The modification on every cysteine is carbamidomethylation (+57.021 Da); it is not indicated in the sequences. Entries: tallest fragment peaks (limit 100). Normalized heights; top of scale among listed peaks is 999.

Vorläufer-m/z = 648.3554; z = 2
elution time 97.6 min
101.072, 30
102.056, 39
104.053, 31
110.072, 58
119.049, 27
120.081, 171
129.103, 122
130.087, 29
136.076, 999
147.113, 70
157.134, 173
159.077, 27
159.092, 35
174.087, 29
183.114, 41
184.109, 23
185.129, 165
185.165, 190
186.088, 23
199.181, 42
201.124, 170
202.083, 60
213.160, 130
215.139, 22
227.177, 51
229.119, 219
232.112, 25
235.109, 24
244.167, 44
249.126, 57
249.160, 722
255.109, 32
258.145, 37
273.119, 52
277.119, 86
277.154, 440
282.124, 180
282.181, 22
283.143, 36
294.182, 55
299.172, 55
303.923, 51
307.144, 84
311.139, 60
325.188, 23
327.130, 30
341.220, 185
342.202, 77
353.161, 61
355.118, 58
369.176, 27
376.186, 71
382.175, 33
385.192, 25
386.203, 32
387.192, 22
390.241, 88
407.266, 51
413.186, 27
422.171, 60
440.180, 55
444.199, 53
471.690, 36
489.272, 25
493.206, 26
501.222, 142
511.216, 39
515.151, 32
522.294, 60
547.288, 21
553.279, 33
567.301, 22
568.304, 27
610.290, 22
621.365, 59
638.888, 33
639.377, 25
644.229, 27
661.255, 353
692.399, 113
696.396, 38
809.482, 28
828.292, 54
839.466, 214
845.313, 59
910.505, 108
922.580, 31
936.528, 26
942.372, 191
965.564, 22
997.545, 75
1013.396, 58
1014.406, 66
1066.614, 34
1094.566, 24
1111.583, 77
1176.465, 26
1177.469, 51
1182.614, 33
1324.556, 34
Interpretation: LANSAFAVDLFK
Confidence: firm
Next best: none in contention
Modified residues: none; Precursor mass error: +3.2 ppm; Matched intensity: 29%; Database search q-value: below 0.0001; Species: Mus musculus; Observed mass: 1294.696 Da
Labelled peaks: Imm-F at 120.081 | y1-H2O at 129.103 | y1-NH3 at 130.087 | y1 at 147.113 | a2 at 157.134 | b2 at 185.129 | internal-ANS-H2O at 255.109 | internal-ANS at 273.119 | y2-NH3 at 277.154 | y2 at 294.182 | b3 at 299.172 | b4-NH3 at 369.176 | internal-DLF at 376.186 | b4 at 386.203 | y3-NH3 at 390.241 | y3 at 407.266 | y4 at 522.294 | y10-H2O 2+ at 547.288 | y5 at 621.365 | y6 at 692.399 | y7 at 839.466 | y8 at 910.505 | y9 at 997.545 | y10 at 1111.583 | y11 at 1182.614

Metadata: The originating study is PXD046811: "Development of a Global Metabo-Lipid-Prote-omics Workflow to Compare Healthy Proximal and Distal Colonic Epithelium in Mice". The sample material stems from Mus musculus. MTBE/MeOH/NH4Cl extraction; protein pellet lysed in urea, reduced, alkylated, trypsin digested, C18 desalted; nanoLC Q Exactive HF-X, DDA, positive mode. Conditions of this sample: genotype: wild type; health: healthy. Digestion of the proteins employed trypsin. These are HCD spectra acquired on Q Exactive HF-X.